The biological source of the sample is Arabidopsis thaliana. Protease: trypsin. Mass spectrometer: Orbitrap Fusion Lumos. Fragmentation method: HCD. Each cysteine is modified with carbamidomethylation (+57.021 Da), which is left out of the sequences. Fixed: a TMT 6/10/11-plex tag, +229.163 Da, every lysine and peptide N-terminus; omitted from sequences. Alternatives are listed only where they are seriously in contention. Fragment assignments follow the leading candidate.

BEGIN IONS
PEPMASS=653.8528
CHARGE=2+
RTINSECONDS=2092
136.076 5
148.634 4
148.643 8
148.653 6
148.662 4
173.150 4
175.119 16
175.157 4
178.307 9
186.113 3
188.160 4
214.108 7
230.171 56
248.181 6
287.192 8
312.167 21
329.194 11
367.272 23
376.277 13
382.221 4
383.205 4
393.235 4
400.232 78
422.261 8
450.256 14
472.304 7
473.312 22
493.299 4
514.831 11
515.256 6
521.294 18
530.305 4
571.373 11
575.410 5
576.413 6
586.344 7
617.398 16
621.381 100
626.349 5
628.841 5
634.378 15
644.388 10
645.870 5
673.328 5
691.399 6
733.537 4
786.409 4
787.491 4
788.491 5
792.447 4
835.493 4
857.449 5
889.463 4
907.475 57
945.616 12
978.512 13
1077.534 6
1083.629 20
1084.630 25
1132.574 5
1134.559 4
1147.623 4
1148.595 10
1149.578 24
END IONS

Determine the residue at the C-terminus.
R, that is, arginine.

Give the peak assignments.
175.12 (y1); 329.19 (y3); 400.23 (y4); 515.26 (y5); 673.33 (y7); 786.41 (y8); 857.45 (y9); 287.19 (b1); 450.26 (b2); 521.29 (b3); 634.38 (b4); 691.40 (b5); 792.45 (b6); 907.48 (b7); 978.51 (b8); 312.17 (y3-NH3); 382.22 (y4-H2O); 383.21 (y4-NH3); 889.46 (b7-H2O); 422.26 (a2); 493.30 (a3); 136.08 (Imm-Y); 230.17 (tag ion)

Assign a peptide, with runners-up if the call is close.
1) GYALGTDAPGR [0.99]

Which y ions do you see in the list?
y1, y3, y4, y5, y7, y8 and y9.

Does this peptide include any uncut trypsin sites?
None.

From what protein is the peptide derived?
Myrosinase 1 (TGG1, P37702), residues 213 to 223; it is shared, with other genes numbering 8.